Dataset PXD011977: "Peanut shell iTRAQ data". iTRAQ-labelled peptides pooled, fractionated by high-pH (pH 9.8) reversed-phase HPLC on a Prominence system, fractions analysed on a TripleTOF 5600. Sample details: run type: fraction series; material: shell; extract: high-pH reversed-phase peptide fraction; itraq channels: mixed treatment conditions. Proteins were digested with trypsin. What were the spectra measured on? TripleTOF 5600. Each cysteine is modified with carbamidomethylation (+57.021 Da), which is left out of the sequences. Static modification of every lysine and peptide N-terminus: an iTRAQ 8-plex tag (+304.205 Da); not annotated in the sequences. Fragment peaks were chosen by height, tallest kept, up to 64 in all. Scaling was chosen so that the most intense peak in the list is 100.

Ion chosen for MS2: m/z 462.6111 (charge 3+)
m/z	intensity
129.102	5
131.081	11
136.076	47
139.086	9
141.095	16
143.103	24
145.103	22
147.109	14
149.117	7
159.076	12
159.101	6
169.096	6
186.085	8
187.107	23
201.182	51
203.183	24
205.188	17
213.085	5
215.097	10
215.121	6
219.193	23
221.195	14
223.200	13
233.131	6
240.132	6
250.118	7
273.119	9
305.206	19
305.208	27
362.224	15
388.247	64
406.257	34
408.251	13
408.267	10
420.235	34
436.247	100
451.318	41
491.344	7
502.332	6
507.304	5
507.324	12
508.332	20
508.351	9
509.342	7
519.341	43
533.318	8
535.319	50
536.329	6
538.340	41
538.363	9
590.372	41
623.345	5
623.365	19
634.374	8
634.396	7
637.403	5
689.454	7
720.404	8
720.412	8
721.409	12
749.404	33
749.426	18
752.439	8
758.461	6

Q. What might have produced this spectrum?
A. MVVDVSK
Reliability: high, 99%

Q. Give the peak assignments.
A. y1 451.318; y2 538.340; y3 637.403; y4 752.439; b1 436.247; b2 535.319; b3 634.396; b4 749.426; a1 408.251; a2 507.324; a4 721.409; intact tag 305.208; b2 13C 536.329
Probably mixed in: TLAVSANYPDGK (4+), giving y2 508.332; b2 519.341; b3 590.372; y3 623.365; b4 689.454; y4 720.412